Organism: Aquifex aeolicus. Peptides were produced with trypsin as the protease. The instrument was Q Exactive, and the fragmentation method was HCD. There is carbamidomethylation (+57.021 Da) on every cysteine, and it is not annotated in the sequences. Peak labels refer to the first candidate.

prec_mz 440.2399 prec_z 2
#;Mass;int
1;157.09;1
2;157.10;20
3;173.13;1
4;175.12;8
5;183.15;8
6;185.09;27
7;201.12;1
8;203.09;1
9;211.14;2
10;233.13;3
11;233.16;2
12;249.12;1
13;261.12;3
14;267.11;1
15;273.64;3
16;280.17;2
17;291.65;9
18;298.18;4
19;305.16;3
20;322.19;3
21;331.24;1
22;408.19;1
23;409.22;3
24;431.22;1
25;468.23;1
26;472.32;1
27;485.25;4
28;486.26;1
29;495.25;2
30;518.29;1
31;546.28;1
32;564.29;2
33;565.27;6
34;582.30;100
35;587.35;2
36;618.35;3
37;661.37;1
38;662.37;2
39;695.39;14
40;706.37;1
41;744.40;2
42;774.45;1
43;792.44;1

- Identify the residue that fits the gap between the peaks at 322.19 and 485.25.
  Here the gap is 163.06, a match for tyrosine (Y) with its residue mass of 163.06.

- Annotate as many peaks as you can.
  582.30 -> y4+ | 185.09 -> b2+ | 157.10 -> a2+ | 695.39 -> y5+ | 291.65 -> y4++ | 183.15 -> internal PI-CO | 175.12 -> y1+ | 565.27 -> y4-NH3+ | 485.25 -> y3+ | 298.18 -> b3+ | 305.16 -> y2-NH3+ | 261.12 -> internal PY | 322.19 -> y2+ | 233.13 -> internal PY-CO | 211.14 -> internal PI | 564.29 -> y4-H2O+ | 280.17 -> b3-H2O+ | 408.19 -> internal PYF | 792.44 -> y6+

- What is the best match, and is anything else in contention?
  1. SPIPYFR | 0.99
Probable co-eluting peptide: HSLAHIMAQALK (3+, m/z 440.58): 331.24 -> y3+ | 546.28 -> b5+ | 661.37 -> y6+ | 774.45 -> y7+